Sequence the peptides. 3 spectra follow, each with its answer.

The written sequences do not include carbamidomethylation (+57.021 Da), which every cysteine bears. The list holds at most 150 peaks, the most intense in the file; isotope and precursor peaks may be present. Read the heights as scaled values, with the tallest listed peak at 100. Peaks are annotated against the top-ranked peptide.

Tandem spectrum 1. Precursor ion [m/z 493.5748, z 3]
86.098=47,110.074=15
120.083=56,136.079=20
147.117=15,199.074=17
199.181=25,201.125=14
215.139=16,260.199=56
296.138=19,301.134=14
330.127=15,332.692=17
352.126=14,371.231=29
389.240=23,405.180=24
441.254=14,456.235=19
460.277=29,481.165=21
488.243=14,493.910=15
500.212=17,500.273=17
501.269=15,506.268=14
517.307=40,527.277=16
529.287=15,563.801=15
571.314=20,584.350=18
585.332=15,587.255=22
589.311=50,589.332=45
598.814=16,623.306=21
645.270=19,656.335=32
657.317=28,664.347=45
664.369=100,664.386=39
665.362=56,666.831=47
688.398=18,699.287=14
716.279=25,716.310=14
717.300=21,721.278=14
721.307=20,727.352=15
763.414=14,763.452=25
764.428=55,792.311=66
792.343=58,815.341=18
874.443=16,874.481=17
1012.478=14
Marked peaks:
ion	m/z
y_2 +LK	260.199
y_3 +E	389.240
y_4 +Q	517.307
y_5 +F	664.369
y_5++	332.692
y_6 +V	763.452
b_6	500.212
b_7 +S	587.255
b_8 +E	716.279
b_9 +V	815.341
y_3-H2O	371.231
y_4-NH3	500.273
y_7-H2O	874.481
int FQE	405.180
Imm-L/I	86.098
Imm-F	120.083
Call: AQEGGGSEVFQELK
Certainty: 0.90
Close rivals: none in contention
Formula: C63H99N17O24
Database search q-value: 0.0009
Measured neutral mass: 1477.703 Da

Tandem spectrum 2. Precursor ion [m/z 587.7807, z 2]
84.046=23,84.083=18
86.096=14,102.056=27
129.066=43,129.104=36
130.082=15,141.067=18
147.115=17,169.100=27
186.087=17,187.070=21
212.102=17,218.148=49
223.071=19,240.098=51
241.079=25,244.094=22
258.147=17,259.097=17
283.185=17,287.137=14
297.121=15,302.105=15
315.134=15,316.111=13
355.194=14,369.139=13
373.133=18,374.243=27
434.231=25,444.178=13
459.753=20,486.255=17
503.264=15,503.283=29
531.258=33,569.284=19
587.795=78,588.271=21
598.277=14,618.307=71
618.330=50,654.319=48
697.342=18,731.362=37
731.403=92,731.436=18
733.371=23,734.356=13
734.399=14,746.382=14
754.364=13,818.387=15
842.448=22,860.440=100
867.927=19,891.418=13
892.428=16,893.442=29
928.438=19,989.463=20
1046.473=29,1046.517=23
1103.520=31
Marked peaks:
ion	m/z
y_1 +K	147.115
y_2 +A	218.148
y_4 +GV	374.243
y_5 +E	503.283
y_6 +D	618.307
y_7 +L	731.403
y_8 +E	860.440
y_9 +E	989.463
y_10 +G	1046.517
y_11 +G	1103.520
b_2 +AG	129.066
b_3 +G	186.087
b_4 +E	315.134
b_5 +E	444.178
y_1-H2O	129.104
y_5-NH3	486.255
b_4-H2O	297.121
a_4	287.137
int GGE	244.094
Imm-E-H2O	84.046
Imm-L/I	86.096
Imm-E	102.056
Call: AGGEELDEGVAK
Certainty: 0.99
Close rivals: none in contention
Formula: C48H79N13O21
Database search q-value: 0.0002
Measured neutral mass: 1173.547 Da

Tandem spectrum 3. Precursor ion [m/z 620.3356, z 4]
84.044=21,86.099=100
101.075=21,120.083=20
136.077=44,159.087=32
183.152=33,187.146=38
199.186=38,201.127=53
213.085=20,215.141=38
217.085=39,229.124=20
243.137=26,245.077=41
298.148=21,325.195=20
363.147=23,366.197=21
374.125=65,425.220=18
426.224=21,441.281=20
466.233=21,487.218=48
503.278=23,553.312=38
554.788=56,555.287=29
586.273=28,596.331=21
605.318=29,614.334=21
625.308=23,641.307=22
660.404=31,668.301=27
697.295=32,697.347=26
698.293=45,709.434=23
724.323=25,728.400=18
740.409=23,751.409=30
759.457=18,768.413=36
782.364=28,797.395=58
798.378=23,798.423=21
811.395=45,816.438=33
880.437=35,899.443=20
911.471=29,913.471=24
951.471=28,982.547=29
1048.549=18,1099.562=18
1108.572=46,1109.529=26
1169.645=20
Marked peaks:
ion	m/z
y_4	503.278
y_6 +HQ	768.413
y_8 +TL	982.547
y_13++	728.400
b_2 +DE	245.077
b_3 +E	374.125
b_5 +LV	586.273
y_4-H2O++	243.137
a_2	217.085
Imm-E-H2O	84.044
Imm-L/I	86.099
Call: DEELVLPINSSLSVTLHQDQLK
Certainty: 0.90
Close rivals: none in contention
Formula: C108H180N28O38
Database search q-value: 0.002
Measured neutral mass: 2477.313 Da

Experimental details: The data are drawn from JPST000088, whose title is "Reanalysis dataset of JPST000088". In terms of species, the sample is from Homo sapiens. Raw data were re-searched with three search engines and a combined score under target-decoy FDR control. Runs are repeated analyses of the same fibroblast line, with no experimental groups. Human dermal fibroblast proteome digested, analysed without prefractionation on a two-meter-long monolithic silica C18 capillary column coupled to a TripleTOF 5600; searched with ProteinPilot, X!Tandem and Comet at 1% FDR. Peptides were generated by digestion with trypsin. Instrument: TripleTOF 5600.